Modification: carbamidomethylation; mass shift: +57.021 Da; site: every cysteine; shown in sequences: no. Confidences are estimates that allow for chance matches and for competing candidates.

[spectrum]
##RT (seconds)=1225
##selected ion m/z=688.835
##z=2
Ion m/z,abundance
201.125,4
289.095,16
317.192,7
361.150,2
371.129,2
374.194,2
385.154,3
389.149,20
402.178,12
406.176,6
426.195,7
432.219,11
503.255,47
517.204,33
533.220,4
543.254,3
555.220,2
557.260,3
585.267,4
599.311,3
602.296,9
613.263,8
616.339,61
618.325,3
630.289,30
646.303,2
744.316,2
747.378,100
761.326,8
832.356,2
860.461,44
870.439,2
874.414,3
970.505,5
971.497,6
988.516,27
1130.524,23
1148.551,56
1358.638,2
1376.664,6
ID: DLCQLMLADAAR
Confidence in the match: toss-up, 60%
Other candidates: DLCQIMLADAAR - long shot, 35%
These differ only by I and L, which have the same mass.
Neutral mass: 1375.655 Da
Peak identities under the best match:
- a2, 201.13
- int(CQ), 289.10
- y3, 317.19
- a3, 361.15
- y7++, 374.19
- b3, 389.15
- int(LCQ), 402.18
- y4, 432.22
- y5, 503.26
- b4, 517.20
- int(CQLM), 533.22
- y6-NH3, 599.31
- a5, 602.30
- b5-NH3, 613.26
- y6, 616.34
- b5, 630.29
- y7, 747.38
- b6, 761.33
- y8, 860.46
- b7, 874.41
- y9-H2O, 970.51
- y9-NH3, 971.50
- y9, 988.52
- y10, 1148.55
- p, 1376.66

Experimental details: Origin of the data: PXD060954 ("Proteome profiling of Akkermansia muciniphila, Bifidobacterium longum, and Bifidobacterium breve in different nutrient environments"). Species: Akkermansia muciniphila ATCC BAA-835. Recorded for this sample: strain: ATCC BAA-835; treatment: monoculture; medium: BHI base medium; material: cell pellet; time: 24 h. Digestion was done with trypsin. The instrument used was timsTOF Pro.